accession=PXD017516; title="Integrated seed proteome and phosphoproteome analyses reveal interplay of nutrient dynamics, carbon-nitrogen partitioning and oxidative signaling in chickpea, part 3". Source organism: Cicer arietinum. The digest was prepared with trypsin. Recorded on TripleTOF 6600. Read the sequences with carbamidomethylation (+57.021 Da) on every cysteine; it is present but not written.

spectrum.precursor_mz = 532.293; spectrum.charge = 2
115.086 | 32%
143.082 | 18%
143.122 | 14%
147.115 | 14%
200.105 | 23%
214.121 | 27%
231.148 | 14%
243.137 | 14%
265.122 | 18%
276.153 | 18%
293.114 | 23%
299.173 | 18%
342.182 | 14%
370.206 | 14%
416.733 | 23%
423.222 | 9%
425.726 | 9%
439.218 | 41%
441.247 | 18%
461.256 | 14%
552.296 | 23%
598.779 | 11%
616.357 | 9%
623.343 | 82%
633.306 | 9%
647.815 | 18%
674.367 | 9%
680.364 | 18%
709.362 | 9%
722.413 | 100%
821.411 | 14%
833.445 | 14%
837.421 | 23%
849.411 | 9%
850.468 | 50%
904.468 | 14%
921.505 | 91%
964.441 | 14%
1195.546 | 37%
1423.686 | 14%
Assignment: AAAQVAIYEK [99%]
Monoisotopic mass: 1062.5710 Da | Share of listed intensity explained: 71% | Backbone bonds with an ion: 8 of 9 | Protein: beta-galactosidase (LOC101488579, A0A1S2YWH6) | Protein's organism: Cicer arietinum | Order taken from the database: none
Peak identities: 115.09 = a2 | 143.08 = b2 | 147.12 = y1 | 200.11 = AQ internal | 214.12 = b3 | 276.15 = y2 | 293.11 = YE internal | 299.17 = AQV internal | 342.18 = b4 | 370.21 = AAQV internal | 416.73 = y7-H2O 2+ | 439.22 = y3 | 441.25 = b5 | 461.26 = y8 2+ | 552.30 = y4 | 623.34 = y5 | 722.41 = y6 | 833.45 = y7-NH3 | 850.47 = y7 | 904.47 = y8-NH3 | 921.51 = y8